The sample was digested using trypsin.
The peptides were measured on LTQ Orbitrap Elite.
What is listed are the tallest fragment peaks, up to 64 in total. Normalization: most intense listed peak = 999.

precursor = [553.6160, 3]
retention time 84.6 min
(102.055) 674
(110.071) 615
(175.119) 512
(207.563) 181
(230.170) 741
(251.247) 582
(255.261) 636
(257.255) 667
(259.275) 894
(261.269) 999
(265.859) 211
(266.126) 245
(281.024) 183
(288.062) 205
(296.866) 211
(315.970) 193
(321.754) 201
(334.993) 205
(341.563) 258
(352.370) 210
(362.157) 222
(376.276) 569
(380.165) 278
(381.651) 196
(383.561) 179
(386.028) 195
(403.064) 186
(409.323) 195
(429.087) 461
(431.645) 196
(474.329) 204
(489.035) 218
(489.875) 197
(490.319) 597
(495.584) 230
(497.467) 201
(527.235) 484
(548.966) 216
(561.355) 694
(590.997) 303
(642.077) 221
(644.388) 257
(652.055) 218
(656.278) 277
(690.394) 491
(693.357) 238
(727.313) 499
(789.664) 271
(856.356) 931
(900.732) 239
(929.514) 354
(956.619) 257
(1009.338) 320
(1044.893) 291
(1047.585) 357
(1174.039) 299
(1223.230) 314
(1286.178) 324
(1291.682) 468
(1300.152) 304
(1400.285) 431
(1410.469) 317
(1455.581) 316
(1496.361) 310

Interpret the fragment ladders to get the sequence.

Precursor (3+) at m/z 553.6160: neutral mass 1657.826 Da.

y series (read from the C-terminus; start 19.018, water plus a proton):
y1 376.276: +357.258 = K(+229.16)
y2 490.319: +114.043 = N
y3 561.355: +71.036 = A
y4 690.394: +129.039 = E
Whole peptide (MH+) minus the last y ion: 968.44 = a gap, left open

b ions, from the N-terminus, starting at a proton (1.007):
b2 266.126: +265.119 = a gap that may be H + Q (this step gives no order)
b3 380.165: +114.039 = N
b4 527.235: +147.070 = F
b5 656.278: +129.043 = E
b6 727.313: +71.035 = A
b7 856.356: +129.043 = E

b 856.356 plus y 690.394 differs from the neutral mass plus two protons by 113.09 = L/I

These steps get as far as [265.119 Da]NFEAELEANK(tmt), leaving the gaps open. Each L may be isoleucine.

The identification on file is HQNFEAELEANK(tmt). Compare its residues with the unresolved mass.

HQ accounts for the 265.119 gap (calc. 265.117).
Whole peptide: calculated 1657.826 Da, measured 1657.826.

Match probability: 99%
Ions assigned: 102.055 = imm. E, 110.071 = imm. H, 230.170 = intact tag, 266.126 = b2, 362.157 = b3-H2O, 376.276 = y1, 380.165 = b3, 490.319 = y2, 527.235 = b4, 561.355 = y3, 656.278 = b5, 690.394 = y4, 727.313 = b6, 856.356 = b7